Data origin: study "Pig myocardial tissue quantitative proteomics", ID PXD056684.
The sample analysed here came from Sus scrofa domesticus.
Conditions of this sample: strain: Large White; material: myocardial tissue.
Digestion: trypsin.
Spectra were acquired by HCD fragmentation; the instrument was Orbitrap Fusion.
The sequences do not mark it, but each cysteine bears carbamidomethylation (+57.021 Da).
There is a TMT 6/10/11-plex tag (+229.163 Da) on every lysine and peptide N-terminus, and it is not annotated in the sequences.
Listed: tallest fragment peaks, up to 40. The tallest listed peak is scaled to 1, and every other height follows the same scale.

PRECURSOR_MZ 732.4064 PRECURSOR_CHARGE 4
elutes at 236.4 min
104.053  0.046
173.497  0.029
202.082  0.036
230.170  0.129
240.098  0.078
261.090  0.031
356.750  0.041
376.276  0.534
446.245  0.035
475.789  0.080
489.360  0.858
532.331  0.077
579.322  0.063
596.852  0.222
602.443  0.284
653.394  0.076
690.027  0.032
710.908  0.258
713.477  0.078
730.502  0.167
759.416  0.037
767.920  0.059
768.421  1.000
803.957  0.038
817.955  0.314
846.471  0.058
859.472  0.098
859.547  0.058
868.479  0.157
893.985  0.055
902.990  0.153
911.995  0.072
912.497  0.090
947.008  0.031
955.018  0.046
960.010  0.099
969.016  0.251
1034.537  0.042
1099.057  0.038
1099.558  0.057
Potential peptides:
1) SEFKLELDDVTSNMEQIIK | 99%
PTMs: only the fixed ones
Formula: C121[13C]12H219N26[15N]3O41S
Precursor mass error: -0.4 ppm
Intensity explained: 91%
Backbone bonds with an ion: 16 of 18
Precursor neutral mass: 2925.596 Da
Order not fixed by the main ion series: S1-E2, F3-K4
Annotation:
376.28  y1
489.36  y2
602.44  y3
730.50  y4
859.55  y5
446.25  b2
475.79  b4²⁺
532.33  b5²⁺
596.85  b6²⁺
653.39  b7²⁺
710.91  b8²⁺
768.42  b9²⁺
817.96  b10²⁺
868.48  b11²⁺
912.00  b12²⁺
969.02  b13²⁺
1034.54  b14²⁺
1099.06  b15²⁺
713.48  y4-NH3
759.42  b9-H2O²⁺
859.47  b11-H2O²⁺
902.99  b12-H2O²⁺
960.01  b13-H2O²⁺
202.08  internal SN
261.09  internal ME
104.05  imm M
230.17  whole tag
912.50  b12²⁺ isotope
1099.56  b15²⁺ isotope